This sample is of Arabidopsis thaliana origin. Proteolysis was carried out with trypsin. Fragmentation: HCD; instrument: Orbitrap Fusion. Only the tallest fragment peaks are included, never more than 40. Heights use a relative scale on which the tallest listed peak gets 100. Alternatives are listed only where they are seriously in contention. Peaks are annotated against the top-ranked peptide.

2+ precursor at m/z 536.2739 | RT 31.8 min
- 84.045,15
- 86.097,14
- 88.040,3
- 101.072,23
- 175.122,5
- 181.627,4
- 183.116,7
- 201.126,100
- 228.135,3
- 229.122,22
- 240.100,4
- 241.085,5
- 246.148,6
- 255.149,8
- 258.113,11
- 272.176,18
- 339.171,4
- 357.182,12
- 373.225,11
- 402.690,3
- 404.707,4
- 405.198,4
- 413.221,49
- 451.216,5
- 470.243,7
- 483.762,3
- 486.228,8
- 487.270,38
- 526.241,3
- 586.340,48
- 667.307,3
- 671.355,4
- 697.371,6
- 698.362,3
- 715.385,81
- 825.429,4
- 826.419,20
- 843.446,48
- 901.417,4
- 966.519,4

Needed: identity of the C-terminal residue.
Arginine (R).

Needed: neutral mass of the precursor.
Neutral mass: 1070.533 Da; formula: (m/z − 1.00728) × 2.

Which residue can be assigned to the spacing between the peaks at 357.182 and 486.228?
Difference 129.046, in line with glutamate (E) (residue mass 129.043).

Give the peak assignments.
84.045 → immonium E-H2O
86.097 → immonium L/I
88.040 → a1
101.072 → immonium Q
175.122 → y1
201.126 → a2
229.122 → b2
240.100 → internal-QE-H2O
255.149 → y2-NH3
258.113 → internal-QE
272.176 → y2
339.171 → b3-H2O
357.182 → b3
373.225 → y3
413.221 → y7-H2O^2
470.243 → y4-NH3
486.228 → b4
487.270 → y4
586.340 → y5
697.371 → y6-H2O
698.362 → y6-NH3
715.385 → y6
825.429 → y7-H2O
826.419 → y7-NH3
843.446 → y7

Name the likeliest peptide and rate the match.
DLQEVNTPR
Conf.: high, 99%

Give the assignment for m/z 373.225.
The ion at m/z 373.225 is y3, corresponding to the last 3 residues (TPR), charge 1+.